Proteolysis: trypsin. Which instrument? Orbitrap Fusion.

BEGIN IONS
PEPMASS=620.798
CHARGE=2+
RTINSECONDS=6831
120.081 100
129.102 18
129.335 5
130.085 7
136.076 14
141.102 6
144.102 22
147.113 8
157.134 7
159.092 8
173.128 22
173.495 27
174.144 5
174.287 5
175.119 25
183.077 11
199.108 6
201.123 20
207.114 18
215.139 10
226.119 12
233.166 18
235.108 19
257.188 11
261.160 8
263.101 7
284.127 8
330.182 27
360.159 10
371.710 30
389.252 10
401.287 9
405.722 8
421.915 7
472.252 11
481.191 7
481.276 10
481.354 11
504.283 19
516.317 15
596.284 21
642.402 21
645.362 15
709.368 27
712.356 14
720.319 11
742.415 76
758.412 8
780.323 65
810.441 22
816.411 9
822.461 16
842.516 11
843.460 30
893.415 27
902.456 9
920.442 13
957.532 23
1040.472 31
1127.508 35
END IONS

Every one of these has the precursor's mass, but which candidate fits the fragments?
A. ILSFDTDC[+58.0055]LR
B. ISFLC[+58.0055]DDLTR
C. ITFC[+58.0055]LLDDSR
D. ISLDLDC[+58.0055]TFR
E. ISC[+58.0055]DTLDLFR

Answer B: ISFLC[+58.0055]DDLTR. Matched b and y ions per candidate: 3 for A, 8 for B, 3 for C, 4 for D and 4 for E.

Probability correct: 0.99
Fragment ions:
ion	m/z
y1	175.119
y3	389.252
y4	504.283
y6	780.323
y7	893.415
y8	1040.472
y9	1127.508
b2	201.123
b3-H2O	330.182
a2	173.128
immonium F	120.081
Probably mixed in: FDDDKVSIVTPEDILR, charge 3, m/z 621.32; its peaks: y3 401.287, y4 516.317, y5 645.362, b6 720.319, y6 742.415, y7 843.460, b8 920.442